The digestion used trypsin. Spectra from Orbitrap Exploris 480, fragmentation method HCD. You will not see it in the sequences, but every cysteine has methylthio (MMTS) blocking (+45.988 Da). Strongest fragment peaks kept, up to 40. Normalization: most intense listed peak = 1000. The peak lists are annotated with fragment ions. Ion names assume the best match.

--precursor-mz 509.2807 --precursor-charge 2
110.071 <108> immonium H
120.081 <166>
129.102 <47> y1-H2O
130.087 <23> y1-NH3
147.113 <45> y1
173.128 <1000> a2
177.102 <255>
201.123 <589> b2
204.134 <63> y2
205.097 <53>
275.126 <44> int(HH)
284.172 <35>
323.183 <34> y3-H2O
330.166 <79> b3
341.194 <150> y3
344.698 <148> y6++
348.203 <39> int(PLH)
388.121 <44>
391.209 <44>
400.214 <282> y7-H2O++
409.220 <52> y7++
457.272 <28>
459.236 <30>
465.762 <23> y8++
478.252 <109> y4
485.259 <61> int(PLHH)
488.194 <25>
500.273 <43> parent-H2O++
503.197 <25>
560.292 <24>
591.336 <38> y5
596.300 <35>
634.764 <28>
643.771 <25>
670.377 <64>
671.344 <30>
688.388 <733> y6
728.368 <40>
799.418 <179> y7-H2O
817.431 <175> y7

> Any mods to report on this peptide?
None.

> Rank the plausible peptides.
1. SLEPLHHGK 99%

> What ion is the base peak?
At m/z 173.128: a2, corresponding to the first 2 residues (SL), charge 1+, minus CO.

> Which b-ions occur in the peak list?
b2 and b3.